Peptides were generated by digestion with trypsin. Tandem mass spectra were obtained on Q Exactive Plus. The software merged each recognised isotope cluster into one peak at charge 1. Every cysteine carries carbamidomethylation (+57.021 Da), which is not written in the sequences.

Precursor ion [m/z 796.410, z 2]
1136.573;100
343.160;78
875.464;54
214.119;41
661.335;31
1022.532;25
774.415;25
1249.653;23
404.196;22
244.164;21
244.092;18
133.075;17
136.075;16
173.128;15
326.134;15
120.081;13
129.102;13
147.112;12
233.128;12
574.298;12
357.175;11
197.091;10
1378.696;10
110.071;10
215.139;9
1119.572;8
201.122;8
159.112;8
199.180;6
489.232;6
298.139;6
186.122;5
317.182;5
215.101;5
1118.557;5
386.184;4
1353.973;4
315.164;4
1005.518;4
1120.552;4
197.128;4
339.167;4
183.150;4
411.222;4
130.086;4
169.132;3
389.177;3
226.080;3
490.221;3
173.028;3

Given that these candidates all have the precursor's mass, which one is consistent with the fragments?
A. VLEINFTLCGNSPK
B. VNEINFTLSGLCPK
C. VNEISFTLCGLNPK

(B)

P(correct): 0.99
Peak annotations: y10 = 1136.573, b3 = 343.160, y8 = 875.464, b2 = 214.119, y6 = 661.335, y9 = 1022.532, y7 = 774.415, y11 = 1249.653, y3 = 404.196, y2 = 244.164, int(NE) = 244.092, int(LS-CO) = 173.128, b3-NH3 = 326.134, immonium F = 120.081, y1-H2O = 129.102, y1 = 147.112, y5 = 574.298, int(NEI) = 357.175, b2-NH3 = 197.091, y12 = 1378.696, int(TL) = 215.139, int(LS) = 201.122, a2 = 186.122, y10-H2O = 1118.557, y3-H2O = 386.184, a3 = 315.164, int(TL-H2O) = 197.128, int(NEI-H2O) = 339.167, y1-NH3 = 130.086, int(NE-H2O) = 226.080